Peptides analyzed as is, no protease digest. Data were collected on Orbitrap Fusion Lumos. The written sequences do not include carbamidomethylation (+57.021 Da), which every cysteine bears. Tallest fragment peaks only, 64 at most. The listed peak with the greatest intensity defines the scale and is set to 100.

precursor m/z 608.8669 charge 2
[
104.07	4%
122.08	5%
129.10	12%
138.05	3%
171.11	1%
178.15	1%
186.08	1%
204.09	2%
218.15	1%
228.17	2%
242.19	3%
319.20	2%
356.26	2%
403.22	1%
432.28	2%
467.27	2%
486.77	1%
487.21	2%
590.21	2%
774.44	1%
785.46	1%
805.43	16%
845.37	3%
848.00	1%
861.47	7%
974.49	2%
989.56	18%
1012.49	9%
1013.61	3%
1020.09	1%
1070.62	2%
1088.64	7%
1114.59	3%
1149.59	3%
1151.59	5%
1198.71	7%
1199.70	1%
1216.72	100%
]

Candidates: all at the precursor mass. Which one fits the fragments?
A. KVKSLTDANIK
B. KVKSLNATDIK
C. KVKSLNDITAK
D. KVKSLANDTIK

Option C: KVKSLNDITAK. Matched b and y ions per candidate: 7 for A, 7 for B, 10 for C and 7 for D.

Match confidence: confident, 99%
Fragment ions: {"129.10": "y1-H2O", "218.15": "y2", "228.17": "b2", "319.20": "y3", "356.26": "b3", "432.28": "y4", "486.77": "y9-NH3^2", "785.46": "b7", "861.47": "y8", "989.56": "y9", "1070.62": "b10", "1088.64": "y10", "1216.72": "parent"}